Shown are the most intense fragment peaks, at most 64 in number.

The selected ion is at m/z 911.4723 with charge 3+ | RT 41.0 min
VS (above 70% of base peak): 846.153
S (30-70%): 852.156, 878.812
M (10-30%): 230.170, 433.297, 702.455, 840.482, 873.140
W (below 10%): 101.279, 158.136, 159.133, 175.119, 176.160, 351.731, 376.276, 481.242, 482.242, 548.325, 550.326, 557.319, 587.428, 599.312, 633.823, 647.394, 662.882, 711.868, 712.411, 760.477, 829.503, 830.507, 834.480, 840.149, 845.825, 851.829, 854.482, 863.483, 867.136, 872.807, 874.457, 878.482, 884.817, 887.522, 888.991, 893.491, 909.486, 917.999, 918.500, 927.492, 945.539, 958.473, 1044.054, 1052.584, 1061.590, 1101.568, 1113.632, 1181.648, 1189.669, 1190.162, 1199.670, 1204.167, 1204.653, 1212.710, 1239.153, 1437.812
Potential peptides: {"(+229.16)-K(+229.16)DQGPEVGVS(+79.97)NRS(+79.97)LVDGK(+229.16)": "99%"}
PTMs: a TMT 6/10/11-plex tag on the N-terminus, a TMT 6/10/11-plex tag on K1, phosphorylation on S10, phosphorylation on S13 and a TMT 6/10/11-plex tag on K18
Molecular formula: C102[13C]12H195N28[15N]3O41P2
Calculated monoisotopic mass: 2731.3916 Da
Explained intensity: 39%
Bond coverage: 11 of 17
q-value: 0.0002
Observed mass: 2731.395 Da
Peak assignments: tag ion at 230.17; b2^2+ at 351.73; y1 at 376.28; y2 at 433.30; y3 at 548.33; y8-H3PO4^2+ at 550.33; b6^2+ at 557.32; b1 at 587.43; y8^2+ at 599.31; y9-H3PO4^2+ at 633.82; y4 at 647.39; b2 at 702.46; y11-H3PO4^2+ at 711.87; y5 at 760.48; y6-H3PO4 at 829.50; b3 at 830.51; b12-H3PO4^2+ at 854.48; y14-H3PO4^2+ at 874.46; prec-H3PO4^3+ at 878.81; b15-H3PO4^2+ at 1044.05; b16-H3PO4^2+ at 1101.57; b6 at 1113.63; b7 at 1212.71; b10-H3PO4 at 1437.81

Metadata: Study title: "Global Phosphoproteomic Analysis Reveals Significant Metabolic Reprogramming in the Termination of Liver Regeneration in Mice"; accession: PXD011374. The sample is from Mus musculus. The study maps protein phosphorylation in mouse liver at day 5 after partial hepatectomy, the termination phase of liver regeneration. It compares this with control liver. Samples were TMT-labelled and pooled, fractionated by high-pH reverse-phase chromatography, and phosphopeptides were enriched before LC-MS/MS. The sample: material: liver; extract: phosphopeptides (IMAC enrichment). The peptides come from proteins digested with trypsin. Peptides were fragmented with HCD and the spectra were recorded on Q Exactive Plus.